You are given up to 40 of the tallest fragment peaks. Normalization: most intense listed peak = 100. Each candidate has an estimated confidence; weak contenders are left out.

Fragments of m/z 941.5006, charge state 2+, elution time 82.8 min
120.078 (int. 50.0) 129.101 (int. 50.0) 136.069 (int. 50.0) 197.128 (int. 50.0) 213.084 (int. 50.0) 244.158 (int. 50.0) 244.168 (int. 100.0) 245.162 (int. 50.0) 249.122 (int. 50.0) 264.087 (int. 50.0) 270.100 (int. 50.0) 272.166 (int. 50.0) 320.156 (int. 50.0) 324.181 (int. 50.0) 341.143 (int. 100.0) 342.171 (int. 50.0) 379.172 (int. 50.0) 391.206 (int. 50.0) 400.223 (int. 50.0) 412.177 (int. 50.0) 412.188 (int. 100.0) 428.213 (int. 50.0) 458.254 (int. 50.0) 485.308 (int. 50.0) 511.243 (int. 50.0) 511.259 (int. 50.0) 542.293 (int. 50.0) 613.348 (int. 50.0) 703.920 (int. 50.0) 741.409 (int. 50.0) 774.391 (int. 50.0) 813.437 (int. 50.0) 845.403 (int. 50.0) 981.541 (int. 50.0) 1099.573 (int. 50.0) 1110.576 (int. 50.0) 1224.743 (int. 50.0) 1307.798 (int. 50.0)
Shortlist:
  DPGAAVM[+15.9949]LADLAQQAGLPK (90%)
Elemental formula: C81H136N22O27S
Calculated monoisotopic mass: 1880.9666 Da
Precursor error: +10.6 ppm
Bonds covered: 6 of 18
Order not shown by the fragments: D1-P2, G3-A4, M7-Q14, A15-L17, P18-K19
Matched peaks: 244.168 y2 | 485.308 y5 | 213.084 b2 | 341.143 b4 | 412.188 b5 | 511.259 b6 | 428.213 DLAQ internal

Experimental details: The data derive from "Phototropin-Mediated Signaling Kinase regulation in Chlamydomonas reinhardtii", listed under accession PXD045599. Species of origin: Chlamydomonas reinhardtii. Proteins were subjected to digestion with trypsin. Data were collected on TripleTOF 5600.